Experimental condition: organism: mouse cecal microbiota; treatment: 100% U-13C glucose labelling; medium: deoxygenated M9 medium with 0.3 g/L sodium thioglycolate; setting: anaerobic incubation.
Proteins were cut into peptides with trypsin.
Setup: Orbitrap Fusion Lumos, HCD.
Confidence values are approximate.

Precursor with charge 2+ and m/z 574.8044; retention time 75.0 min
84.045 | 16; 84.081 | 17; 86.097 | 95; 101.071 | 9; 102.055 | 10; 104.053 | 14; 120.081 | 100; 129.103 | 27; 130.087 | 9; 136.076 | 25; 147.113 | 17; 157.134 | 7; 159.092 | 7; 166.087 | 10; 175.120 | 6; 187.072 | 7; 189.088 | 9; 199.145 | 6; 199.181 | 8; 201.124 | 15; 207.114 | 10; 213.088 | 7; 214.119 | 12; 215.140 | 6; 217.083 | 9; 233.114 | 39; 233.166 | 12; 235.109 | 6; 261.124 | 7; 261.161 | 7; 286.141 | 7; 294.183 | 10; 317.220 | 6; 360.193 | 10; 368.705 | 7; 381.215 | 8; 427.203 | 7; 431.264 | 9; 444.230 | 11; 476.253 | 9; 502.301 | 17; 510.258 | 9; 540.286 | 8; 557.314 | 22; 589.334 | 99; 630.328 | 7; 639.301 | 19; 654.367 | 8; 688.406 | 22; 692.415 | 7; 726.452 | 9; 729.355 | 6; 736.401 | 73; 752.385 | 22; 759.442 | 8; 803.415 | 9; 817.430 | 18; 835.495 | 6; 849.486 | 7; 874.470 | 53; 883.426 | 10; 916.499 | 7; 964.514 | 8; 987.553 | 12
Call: QMALLPYVVD [very strong]
Share of listed intensity explained: 27%; Cleavages seen: 5 of 9
Matched peaks:
- 84.05: Q-17 immonium
- 86.10: L/I immonium
- 101.07: a1
- 104.05: M immonium
- 136.08: Y immonium
- 233.11: y2
- 360.19: internal PYV
- 427.20: b4-17
- 444.23: b4
- 540.29: b5-17
- 557.31: b5
- 654.37: b6
- 817.43: b7
- 916.50: b8